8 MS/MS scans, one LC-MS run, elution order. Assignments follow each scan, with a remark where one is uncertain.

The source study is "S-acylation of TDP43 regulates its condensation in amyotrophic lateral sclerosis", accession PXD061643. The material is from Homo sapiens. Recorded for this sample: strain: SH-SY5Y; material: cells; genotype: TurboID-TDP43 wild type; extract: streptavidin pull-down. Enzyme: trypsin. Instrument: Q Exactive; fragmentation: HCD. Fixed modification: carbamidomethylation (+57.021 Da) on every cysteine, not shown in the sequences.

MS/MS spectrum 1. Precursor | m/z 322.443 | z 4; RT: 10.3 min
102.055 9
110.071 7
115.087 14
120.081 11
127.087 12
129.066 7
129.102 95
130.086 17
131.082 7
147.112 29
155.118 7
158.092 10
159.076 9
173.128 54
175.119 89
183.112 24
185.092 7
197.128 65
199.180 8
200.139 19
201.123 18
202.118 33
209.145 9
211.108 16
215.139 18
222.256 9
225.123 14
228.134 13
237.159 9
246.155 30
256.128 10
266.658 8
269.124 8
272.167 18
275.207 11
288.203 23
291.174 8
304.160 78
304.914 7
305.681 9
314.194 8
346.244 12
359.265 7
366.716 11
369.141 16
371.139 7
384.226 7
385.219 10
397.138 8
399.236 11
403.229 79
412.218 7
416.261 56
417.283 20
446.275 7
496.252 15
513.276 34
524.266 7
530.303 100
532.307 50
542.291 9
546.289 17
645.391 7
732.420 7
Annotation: y1-H2O at 129.102 | y1-NH3 at 130.086 | y1 at 147.112 | y4²⁺ at 209.145 | y5²⁺ at 266.658 | y2 at 275.207 | y6-H2O²⁺ at 314.194 | y3 at 346.244 | y7²⁺ at 366.716 | y4 at 417.283 | y5 at 532.307 | y6 at 645.391 | y7 at 732.420
Putative IDs:
1. VKPSAASIDAAKK isolated at M+1 (high)
Calculated monoisotopic mass: 1284.7402 Da | From protein: Streptavidin (P22629) | Measured neutral mass: 1285.743 Da (M+1 peak)

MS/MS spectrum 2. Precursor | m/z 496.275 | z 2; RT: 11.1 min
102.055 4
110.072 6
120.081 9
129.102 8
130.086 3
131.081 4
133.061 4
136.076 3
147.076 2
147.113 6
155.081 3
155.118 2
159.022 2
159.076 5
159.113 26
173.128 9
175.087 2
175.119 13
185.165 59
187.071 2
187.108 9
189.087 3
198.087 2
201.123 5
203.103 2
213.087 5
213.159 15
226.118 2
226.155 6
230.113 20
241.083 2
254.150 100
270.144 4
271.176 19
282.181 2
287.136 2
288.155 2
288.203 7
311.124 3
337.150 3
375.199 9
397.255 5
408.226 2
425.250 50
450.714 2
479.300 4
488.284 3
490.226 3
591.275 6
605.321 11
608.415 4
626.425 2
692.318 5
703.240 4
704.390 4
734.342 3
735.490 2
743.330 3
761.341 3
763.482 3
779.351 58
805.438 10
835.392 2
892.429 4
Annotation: y1-H2O at 129.102 | y1-NH3 at 130.086 | y1 at 147.113 | a2 at 159.113 | b2 at 187.108 | b3-H2O at 270.144 | b3 at 288.155 | y6 at 605.321 | y7 at 704.390 | y8 at 805.438
Putative IDs:
1. SVTVGTQATK (low)
Measured neutral mass: 990.535 Da

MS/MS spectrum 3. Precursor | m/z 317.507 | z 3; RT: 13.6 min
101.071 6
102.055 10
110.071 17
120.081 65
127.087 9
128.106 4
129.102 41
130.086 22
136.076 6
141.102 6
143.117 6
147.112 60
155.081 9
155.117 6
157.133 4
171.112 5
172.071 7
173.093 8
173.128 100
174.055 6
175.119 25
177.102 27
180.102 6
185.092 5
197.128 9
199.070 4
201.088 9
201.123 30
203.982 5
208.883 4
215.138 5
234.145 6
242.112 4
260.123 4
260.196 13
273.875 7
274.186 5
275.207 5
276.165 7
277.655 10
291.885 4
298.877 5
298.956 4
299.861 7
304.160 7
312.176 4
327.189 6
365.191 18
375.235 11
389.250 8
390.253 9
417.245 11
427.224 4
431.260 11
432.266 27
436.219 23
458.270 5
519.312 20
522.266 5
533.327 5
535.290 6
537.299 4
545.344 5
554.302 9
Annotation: immonium E at 102.055 | immonium H at 110.071 | a2 at 141.102 | y1 at 175.119 | y4²⁺ at 277.655 | y2 at 304.160 | y5²⁺ at 327.189 | y3 at 417.245 | y7²⁺ at 427.224 | y4 at 554.302
Putative IDs:
1. PAEVHLER (high)
Calculated monoisotopic mass: 949.4981 Da | From protein: Mediator of DNA damage checkpoint protein 1 (MDC1, Q14676) | Measured neutral mass: 949.499 Da

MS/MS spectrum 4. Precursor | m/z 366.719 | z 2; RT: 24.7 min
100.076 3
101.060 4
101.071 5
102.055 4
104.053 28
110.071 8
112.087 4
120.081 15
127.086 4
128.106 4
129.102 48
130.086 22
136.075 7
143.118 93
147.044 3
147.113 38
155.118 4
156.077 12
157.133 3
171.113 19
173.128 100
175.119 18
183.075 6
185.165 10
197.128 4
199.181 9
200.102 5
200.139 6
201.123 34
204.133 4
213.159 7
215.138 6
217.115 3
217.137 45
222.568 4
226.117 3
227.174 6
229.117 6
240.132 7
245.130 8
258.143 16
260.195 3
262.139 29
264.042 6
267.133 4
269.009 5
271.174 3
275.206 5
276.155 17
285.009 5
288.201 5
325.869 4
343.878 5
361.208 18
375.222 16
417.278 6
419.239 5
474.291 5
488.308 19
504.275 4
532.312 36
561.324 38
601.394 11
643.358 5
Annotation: y1-H2O at 129.102 | y1-NH3 at 130.086 | a2 at 143.118 | y1 at 147.113 | b2 at 171.113 | b3-H2O at 240.132 | b3 at 258.143 | y2 at 262.139 | y3 at 361.208 | y4 at 474.291 | y5 at 561.324
Putative IDs:
1. GLSLVDK isolated at M+1 (very high)
Calculated monoisotopic mass: 730.4225 Da | From protein: Ribonucleoside-diphosphate reductase subunit M2 (RRM2, P31350) | Measured neutral mass: 731.423 Da (M+1 peak)

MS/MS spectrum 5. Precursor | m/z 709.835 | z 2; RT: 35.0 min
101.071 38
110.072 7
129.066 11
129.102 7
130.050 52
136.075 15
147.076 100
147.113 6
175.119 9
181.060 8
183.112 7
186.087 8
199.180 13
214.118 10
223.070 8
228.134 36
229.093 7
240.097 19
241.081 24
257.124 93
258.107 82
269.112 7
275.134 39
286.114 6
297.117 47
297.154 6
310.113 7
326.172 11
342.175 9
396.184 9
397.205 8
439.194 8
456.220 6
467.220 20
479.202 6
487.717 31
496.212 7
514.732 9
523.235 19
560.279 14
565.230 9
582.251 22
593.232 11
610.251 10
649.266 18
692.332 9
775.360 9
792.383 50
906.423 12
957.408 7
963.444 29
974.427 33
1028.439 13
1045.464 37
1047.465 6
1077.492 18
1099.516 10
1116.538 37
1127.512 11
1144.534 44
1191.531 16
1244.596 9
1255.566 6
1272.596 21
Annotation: a2 at 101.071 | b2 at 129.066 | y1-NH3 at 130.050 | y1 at 147.076 | int VN at 214.118 | b3 at 228.134 | int NN at 229.093 | y2-H2O at 257.124 | y2-NH3 at 258.107 | y2 at 275.134 | int NNG at 286.114 | b4 at 342.175 | b5-NH3 at 439.194 | b5 at 456.220 | b6-NH3 at 496.212 | y5 at 582.251 | b7-NH3 at 610.251 | y7-NH3 at 775.360 | y7 at 792.383 | y8 at 906.423 | b10-NH3 at 957.408 | y9 at 963.444 | b10 at 974.427 | b11-NH3 at 1028.439 | b11 at 1045.464 | y10 at 1077.492 | a12 at 1116.538 | b12-NH3 at 1127.512 | b12 at 1144.534 | y11 at 1191.531 | a13 at 1244.596 | b13-NH3 at 1255.566 | b13 at 1272.596
Putative IDs:
1. AGVNNGNPLDAVQQ with a sodium ion in place of a proton (+21.982 Da) (unlocalised) (high)
From protein: Streptavidin (P22629) | Measured neutral mass: 1417.655 Da

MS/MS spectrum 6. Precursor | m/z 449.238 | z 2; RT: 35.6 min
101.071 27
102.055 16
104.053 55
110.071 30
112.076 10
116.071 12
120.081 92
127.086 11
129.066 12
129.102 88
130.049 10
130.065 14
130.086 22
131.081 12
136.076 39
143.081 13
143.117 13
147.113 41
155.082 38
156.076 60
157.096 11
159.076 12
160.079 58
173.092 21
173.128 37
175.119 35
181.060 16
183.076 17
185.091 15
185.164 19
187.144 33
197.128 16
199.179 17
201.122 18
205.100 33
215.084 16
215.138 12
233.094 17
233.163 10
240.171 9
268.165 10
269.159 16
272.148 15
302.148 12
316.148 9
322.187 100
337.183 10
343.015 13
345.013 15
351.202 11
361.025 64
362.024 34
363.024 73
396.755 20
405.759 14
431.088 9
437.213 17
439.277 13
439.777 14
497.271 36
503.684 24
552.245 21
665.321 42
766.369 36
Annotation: a1 at 102.055 | immonium H at 110.071 | y1 at 156.076 | a2 at 173.092 | b2-H2O at 183.076 | y2 at 269.159 | y4 at 497.271
Putative IDs:
1. EASIDILH (low)
Measured neutral mass: 896.461 Da

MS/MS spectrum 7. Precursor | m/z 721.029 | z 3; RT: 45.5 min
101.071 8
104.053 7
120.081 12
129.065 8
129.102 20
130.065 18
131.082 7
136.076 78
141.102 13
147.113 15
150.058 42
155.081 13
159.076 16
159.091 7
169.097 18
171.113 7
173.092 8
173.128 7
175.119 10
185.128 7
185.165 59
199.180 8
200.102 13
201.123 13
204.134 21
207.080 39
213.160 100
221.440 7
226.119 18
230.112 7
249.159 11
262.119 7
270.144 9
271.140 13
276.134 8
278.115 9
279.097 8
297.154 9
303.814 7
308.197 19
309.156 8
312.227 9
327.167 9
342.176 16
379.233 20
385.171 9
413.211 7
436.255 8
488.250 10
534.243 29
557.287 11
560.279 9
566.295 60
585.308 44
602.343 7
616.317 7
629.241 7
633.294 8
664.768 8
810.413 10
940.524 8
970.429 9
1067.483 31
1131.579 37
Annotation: a2 at 101.071 | immonium M at 104.053 | b2 at 129.065 | y1 at 150.058 | b3 at 200.102 | y2 at 207.080 | int PAG at 226.119 | int ATG at 230.112 | int TAP at 270.144 | b4 at 271.140 | y3 at 278.115 | int APAG at 297.154 | int PPL at 308.197 | int PGTA at 327.167 | b5 at 342.176 | int APPL at 379.233 | b6 at 413.211 | int PPLAG at 436.255 | y5 at 488.250 | y6 at 585.308 | y9 at 810.413
Putative IDs:
1. GAAAAATGQPGTAPAGTPGAPPLAGM (high)
Calculated monoisotopic mass: 2160.0634 Da | From protein: Transcription intermediary factor 1-beta (TRIM28, Q13263) | Measured neutral mass: 2160.065 Da

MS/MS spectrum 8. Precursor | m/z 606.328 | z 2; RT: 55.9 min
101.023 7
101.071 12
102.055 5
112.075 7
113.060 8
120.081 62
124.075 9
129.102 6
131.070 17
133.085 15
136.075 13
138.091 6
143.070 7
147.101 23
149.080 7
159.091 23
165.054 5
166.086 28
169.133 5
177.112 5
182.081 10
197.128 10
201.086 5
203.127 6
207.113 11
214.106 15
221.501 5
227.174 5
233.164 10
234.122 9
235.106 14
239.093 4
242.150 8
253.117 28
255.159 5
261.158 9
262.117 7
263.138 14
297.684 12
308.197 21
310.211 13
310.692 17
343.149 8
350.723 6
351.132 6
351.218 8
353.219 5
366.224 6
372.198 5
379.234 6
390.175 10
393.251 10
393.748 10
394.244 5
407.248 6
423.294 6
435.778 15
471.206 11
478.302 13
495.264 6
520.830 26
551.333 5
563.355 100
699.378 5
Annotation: immonium Q at 101.071 | immonium F at 120.081 | y1 at 166.086 | a2 at 234.122 | y2-H2O at 235.106 | y2 at 253.117 | b2 at 262.117 | int PVI at 310.211 | b3 at 390.175 | int PVII at 423.294 | b6 at 699.378
Putative IDs:
1. NFQPVIIFSF (moderate)
Measured neutral mass: 1210.641 Da